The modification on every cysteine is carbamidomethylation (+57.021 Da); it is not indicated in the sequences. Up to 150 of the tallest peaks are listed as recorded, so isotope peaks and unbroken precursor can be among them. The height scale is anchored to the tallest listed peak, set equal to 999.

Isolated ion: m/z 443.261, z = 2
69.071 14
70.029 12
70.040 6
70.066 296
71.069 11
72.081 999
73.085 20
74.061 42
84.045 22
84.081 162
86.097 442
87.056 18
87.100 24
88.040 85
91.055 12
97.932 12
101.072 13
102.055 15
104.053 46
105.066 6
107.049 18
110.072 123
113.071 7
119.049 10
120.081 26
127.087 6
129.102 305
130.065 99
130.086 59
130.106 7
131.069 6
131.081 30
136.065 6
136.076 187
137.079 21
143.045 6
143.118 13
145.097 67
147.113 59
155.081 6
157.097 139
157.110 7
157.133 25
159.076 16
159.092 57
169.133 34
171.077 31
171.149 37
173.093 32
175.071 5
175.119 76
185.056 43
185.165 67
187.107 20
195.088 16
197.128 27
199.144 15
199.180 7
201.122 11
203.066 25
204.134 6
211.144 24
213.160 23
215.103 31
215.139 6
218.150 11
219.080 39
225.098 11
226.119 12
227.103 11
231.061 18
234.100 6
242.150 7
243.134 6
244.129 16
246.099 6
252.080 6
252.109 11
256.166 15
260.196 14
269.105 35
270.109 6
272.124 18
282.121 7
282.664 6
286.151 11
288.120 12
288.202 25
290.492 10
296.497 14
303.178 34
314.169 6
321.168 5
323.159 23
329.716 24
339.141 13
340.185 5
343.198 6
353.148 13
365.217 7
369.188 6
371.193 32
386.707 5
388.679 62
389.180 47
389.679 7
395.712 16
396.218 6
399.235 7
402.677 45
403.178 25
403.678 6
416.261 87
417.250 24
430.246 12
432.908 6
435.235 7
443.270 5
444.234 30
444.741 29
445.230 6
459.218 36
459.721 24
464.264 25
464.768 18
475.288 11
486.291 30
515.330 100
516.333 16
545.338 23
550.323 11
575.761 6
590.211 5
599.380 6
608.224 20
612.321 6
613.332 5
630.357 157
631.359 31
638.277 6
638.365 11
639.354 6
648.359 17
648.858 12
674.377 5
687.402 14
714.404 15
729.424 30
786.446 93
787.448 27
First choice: VGVDVLQR (confidence 99%)
Modifications: none
Molecular formula: C38H68N12O12
Monoisotopic mass: 884.5080 Da
Bonds covered: 7 of 7
Protein's organism: Nematostella vectensis
Precursor neutral mass: 884.507 Da
Ions assigned: 175.119 [y1]; 303.178 [y2]; 416.261 [y3]; 515.330 [y4]; 630.357 [y5]; 729.424 [y6]; 365.217 [y6++]; 786.446 [y7]; 157.097 [b2]; 256.166 [b3]; 371.193 [b4]; 157.110 [y1-H2O]; 286.151 [y2-NH3]; 399.235 [y3-NH3]; 129.102 [a2]; 343.198 [a4]; 185.165 [int(VL-CO)]; 187.107 [int(VD-CO)]; 213.160 [int(VL)]; 215.103 [int(VD)]; 242.150 [int(LQ)]; 272.124 [int(GVD)]; 314.169 [int(VDV)]; 72.081 [immonium V]; 84.045 [immonium Q-NH3]; 86.097 [immonium L/I]; 88.040 [immonium D]; 101.072 [immonium Q]; 73.085 [immonium V iso1]; 87.100 [immonium L/I iso1]; 130.106 [a2 iso1]; 516.333 [y4 iso1]; 631.359 [y5 iso1]; 787.448 [y7 iso1]

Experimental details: The sample originates from Nematostella vectensis. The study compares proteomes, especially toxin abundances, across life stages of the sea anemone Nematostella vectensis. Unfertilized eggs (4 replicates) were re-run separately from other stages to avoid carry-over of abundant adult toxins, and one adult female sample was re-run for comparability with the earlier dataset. enzyme=trypsin. The fragmentation method was HCD, and the measurements were made on Q Exactive.